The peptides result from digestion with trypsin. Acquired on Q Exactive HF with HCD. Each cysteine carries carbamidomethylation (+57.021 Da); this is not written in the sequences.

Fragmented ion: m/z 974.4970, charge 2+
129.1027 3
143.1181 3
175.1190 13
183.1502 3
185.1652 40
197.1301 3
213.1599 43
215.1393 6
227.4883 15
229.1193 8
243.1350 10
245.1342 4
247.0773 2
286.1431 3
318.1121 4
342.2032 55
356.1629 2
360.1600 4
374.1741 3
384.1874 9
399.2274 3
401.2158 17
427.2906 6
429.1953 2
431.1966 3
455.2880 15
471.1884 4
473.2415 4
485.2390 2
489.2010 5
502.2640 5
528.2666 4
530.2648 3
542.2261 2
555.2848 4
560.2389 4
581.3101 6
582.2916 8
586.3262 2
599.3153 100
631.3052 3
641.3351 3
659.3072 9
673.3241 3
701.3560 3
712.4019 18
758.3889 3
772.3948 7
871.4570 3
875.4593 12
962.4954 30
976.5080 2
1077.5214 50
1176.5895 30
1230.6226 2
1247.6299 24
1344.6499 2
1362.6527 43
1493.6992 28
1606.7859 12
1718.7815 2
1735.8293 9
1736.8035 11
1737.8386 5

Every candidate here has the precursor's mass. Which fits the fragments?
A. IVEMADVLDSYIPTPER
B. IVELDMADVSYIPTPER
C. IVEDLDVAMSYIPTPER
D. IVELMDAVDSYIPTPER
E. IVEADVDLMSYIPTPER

Candidate D. Matching b and y ions: 16 for A, 17 for B, 11 for C, 21 for D and 12 for E.

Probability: 99%
Fragment ions: 175.1190 y1 | 185.1652 a2 | 213.1599 b2 | 215.1393 EL-CO internal | 229.1193 VE internal | 243.1350 EL internal | 245.1342 LM internal | 247.0773 MD internal | 286.1431 DAV internal | 318.1121 MDA internal | 342.2032 b3 | 356.1629 ELM-H2O internal | 360.1600 LMD internal | 374.1741 ELM internal | 384.1874 y3-NH3 | 401.2158 y3 | 427.2906 a4 | 431.1966 LMDA internal | 455.2880 b4 | 473.2415 y8-NH3^2 | 485.2390 y4-NH3 | 489.2010 ELMD internal | 502.2640 y4 | 530.2648 y9-H2O^2 | 581.3101 y5-H2O | 582.2916 y5-NH3 | 586.3262 b5 | 599.3153 y5 | 673.3241 y12-NH3^2 | 701.3560 b6 | 712.4019 y6 | 772.3948 b7 | 871.4570 b8 | 875.4593 y7 | 962.4954 y8 | 1077.5214 y9 | 1176.5895 y10 | 1247.6299 y11 | 1344.6499 y12-H2O | 1362.6527 y12 | 1493.6992 y13 | 1606.7859 y14 | 1718.7815 y15-NH3 | 1735.8293 y15